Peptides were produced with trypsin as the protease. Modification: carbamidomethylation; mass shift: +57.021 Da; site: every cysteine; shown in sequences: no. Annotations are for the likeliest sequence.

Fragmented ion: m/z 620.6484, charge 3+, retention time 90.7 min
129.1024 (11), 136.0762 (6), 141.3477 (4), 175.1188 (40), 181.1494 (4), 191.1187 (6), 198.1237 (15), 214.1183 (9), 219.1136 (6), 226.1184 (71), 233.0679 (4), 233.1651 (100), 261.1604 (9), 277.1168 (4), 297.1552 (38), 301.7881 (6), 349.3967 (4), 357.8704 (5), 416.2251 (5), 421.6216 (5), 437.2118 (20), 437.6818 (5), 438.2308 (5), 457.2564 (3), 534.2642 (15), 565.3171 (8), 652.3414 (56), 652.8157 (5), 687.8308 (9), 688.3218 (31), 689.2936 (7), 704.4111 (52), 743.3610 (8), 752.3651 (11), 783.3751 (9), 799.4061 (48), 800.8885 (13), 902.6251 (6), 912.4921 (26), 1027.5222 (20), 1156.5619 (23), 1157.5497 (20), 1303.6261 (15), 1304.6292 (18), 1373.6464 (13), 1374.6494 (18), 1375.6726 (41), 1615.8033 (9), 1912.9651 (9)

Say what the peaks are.
- y1 +R, 175.1188
- y3 +FD, 437.2118
- y3 2+, 219.1136
- y4 +K, 565.3171
- y5 +S, 652.3414
- y6 +F, 799.4061
- y7 +L, 912.4921
- y8 +D, 1027.5222
- y9 +E, 1156.5619
- y10 +F, 1303.6261
- y11 +A, 1374.6494
- y11 2+, 687.8308
- b2 +FI, 261.1604
- y12-NH3 2+, 743.3610
- a2, 233.1651
- int. PQ-CO, 198.1237
- int. PQ, 226.1184
- int. FE, 277.1168
- int. PQA, 297.1552
- y10 isotope, 1304.6292

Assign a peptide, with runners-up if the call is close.
FIPQAFEDLFSKFDR
P(correct): 99%
Next best: nothing close

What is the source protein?
Uncharacterized protein (SMACR_05836, A0A8S8ZFT8), residues 293 to 307.